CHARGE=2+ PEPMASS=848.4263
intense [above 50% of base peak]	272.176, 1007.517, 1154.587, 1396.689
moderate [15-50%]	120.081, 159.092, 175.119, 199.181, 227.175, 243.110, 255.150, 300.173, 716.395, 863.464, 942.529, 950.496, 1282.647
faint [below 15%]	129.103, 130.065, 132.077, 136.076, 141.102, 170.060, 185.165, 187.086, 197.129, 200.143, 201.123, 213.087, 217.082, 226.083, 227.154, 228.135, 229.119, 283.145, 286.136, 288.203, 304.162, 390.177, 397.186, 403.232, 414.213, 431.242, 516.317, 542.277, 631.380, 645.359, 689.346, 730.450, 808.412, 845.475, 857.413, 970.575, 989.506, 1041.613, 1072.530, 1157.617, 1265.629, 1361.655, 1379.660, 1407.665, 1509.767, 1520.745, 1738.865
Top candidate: WINQFGSFAELVER
Confidence: 0.99
Elemental formula: C79H114N20O22
Calculated monoisotopic mass: 1694.8417 Da
Share of listed intensity explained: 68%
Bond coverage: 13 of 13
Annotation: y1 = 175.119, y2 = 304.162, y3 = 403.232, y4 = 516.317, y5 = 645.359, y6 = 716.395, y7 = 863.464, y8 = 950.496, y9 = 1007.517, y10 = 1154.587, y11 = 1282.647, y12 = 1396.689, y13 = 1509.767, b2 = 300.173, b3 = 414.213, b4 = 542.277, b5 = 689.346, y9-H2O = 989.506, y11-NH3 = 1265.629, y12-NH3 = 1379.660, b3-NH3 = 397.186, a2 = 272.176, internal VE-CO = 201.123, internal IN = 228.135, internal VE = 229.119, internal NQ = 243.110, internal NQF = 390.177, imm(F) = 120.081, imm(W) = 159.092

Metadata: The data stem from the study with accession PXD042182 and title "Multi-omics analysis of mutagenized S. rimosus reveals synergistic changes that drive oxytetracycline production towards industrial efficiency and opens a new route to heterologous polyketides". Source species: Streptomyces rimosus subsp. rimosus. Sample details: material: cells. Digestion was done with trypsin. MS instrument: Q Exactive HF. The peak lists were processed by MaxQuant, which moves fragments of known charge to their 1+ m/z.